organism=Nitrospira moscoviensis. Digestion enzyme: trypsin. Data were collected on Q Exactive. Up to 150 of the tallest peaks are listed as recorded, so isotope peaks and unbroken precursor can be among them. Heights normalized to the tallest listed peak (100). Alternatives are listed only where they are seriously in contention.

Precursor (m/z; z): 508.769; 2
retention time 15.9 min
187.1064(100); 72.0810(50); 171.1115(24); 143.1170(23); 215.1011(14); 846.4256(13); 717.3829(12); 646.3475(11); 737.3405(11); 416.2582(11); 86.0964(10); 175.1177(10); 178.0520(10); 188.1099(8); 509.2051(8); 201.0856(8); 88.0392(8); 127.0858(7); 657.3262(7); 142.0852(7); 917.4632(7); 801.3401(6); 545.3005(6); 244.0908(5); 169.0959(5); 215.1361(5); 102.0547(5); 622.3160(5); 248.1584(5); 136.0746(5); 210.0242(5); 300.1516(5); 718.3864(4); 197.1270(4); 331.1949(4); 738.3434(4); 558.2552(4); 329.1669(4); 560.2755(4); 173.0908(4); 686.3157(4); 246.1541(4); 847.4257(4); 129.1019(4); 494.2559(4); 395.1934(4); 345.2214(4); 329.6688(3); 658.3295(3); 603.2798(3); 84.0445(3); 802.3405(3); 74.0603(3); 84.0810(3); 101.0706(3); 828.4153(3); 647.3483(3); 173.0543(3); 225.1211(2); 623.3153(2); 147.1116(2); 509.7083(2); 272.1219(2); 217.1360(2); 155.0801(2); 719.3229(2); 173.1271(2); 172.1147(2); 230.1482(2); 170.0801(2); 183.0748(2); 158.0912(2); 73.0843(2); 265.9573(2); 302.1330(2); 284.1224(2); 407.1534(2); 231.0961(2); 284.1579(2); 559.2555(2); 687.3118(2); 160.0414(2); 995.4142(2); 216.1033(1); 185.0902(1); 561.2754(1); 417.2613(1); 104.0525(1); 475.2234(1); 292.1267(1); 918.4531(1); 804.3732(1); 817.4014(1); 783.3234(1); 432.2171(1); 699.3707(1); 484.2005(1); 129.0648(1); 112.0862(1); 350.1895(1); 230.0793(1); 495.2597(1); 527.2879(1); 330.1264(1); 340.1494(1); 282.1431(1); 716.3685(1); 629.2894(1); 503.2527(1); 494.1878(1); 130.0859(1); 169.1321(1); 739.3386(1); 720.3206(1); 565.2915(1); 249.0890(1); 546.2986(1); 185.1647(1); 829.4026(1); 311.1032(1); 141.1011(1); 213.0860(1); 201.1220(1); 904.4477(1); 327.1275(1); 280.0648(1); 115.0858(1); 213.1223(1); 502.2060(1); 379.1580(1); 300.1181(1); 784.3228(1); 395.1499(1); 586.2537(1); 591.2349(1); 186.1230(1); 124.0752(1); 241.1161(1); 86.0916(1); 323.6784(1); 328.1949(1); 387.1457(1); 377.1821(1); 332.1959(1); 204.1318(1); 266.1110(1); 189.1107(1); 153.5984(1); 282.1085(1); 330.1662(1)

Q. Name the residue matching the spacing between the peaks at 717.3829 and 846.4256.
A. Gap of 129.0427 observed, consistent with residue mass 129.0426 for glutamate (E).

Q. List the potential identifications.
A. VAEATEAVAR (99%)

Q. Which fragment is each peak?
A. 72.0810 imm(V), 171.1115 b2, 143.1170 a2, 846.4256 y8, 717.3829 y7, 646.3475 y6, 416.2582 y4, 175.1177 y1, 917.4632 y9, 545.3005 y5, 102.0547 imm(E), 300.1516 b3, 718.3864 y7 isotope, 246.1541 y2, 847.4257 y8 isotope, 345.2214 y3, 84.0445 imm(E-H2O), 74.0603 imm(T), 828.4153 y8-H2O, 647.3483 y6 isotope, 272.1219 AEA internal, 172.1147 b2 isotope, 158.0912 y1-NH3, 73.0843 imm(V) isotope, 302.1330 EAT internal, 284.1224 EAT-H2O internal, 417.2613 y4 isotope, 699.3707 y7-H2O, 112.0862 imm(R-NH3), 350.1895 y7-H2O++, 527.2879 y5-H2O, 282.1431 b3-H2O, 546.2986 y5 isotope, 829.4026 y8-NH3, 323.6784 y6++, 328.1949 y3-NH3